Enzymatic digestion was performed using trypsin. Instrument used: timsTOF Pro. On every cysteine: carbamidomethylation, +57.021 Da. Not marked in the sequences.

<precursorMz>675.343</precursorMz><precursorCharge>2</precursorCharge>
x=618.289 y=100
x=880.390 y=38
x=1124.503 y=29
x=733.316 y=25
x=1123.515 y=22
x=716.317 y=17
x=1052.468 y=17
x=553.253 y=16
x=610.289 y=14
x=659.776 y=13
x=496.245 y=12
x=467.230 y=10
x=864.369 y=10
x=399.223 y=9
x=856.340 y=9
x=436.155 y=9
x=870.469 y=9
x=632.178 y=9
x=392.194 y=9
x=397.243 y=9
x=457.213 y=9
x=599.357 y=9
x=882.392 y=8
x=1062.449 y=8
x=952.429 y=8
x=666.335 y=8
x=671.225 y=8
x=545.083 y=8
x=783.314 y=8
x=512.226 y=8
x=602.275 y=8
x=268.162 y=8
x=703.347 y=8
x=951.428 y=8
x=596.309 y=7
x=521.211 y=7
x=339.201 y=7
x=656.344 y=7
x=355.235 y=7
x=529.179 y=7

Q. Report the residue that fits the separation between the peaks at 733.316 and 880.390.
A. Difference 147.074, in line with phenylalanine (F) (residue mass 147.068).

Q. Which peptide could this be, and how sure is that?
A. ILATAFDPEMGGK
Confidence: 99%

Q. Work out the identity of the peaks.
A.
618.289 → y6
880.390 → y8
733.316 → y7
1123.515 → y11
1052.468 → y10
553.253 → y11-H2O^2
610.289 → y12-NH3^2
392.194 → y4
599.357 → b6-H2O
952.429 → y9 isotope
666.335 → parent-H2O^2
951.428 → y9

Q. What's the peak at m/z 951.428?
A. m/z 951.428 is due to y9, that is, the last 9 residues (AFDPEMGGK), charge 1+.

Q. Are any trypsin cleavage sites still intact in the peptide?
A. None were missed.

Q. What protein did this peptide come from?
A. Heat shock 70 kDa protein 4-like (LOC113057848, A0A6P6LCZ8, Carassius auratus), residues 222 to 234 (other genes whose proteins hold it: 51).